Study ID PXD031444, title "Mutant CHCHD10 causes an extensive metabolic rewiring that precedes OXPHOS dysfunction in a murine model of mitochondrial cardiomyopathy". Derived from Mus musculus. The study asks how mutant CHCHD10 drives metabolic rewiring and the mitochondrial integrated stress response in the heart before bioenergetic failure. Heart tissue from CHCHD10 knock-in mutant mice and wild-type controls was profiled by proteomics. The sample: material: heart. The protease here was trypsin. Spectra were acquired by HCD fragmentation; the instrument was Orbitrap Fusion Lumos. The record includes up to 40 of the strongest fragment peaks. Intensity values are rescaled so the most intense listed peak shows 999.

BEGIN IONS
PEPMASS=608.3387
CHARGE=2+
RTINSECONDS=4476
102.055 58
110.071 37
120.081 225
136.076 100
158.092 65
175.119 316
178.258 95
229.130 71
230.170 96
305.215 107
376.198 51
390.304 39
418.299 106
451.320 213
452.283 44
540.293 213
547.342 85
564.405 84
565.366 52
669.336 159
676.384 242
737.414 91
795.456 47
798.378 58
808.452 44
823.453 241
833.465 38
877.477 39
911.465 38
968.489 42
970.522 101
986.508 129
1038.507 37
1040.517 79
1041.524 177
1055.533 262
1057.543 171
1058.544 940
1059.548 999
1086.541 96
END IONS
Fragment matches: 175.119: y1; 676.384: b3; 823.453: b4; 120.081: F immonium; 540.293: y4; 669.336: y5; 305.215: intact tag; 418.299: b1; 970.522: b5; 547.342: b2; 229.130: y2-NH3; 158.092: y1-NH3; 102.055: E immonium; 798.378: y6; 376.198: y3-NH3; 795.456: a4; 390.304: a1
Sequences that fit:
1) (+304.21)-LEEFFAR	near certain, 99%
Molecular formula: C51[13C]7H87N11[15N]2O15 | Mass error: +0.7 ppm | Bonds covered: 6 of 6 | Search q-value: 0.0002 | From protein: Glucose-6-phosphate 1-dehydrogenase X (G6pdx, Q00612) | Protein positions: 98-104 | Protein's organism: Mus musculus | Measured neutral mass: 1214.663 Da | Order taken from the database: none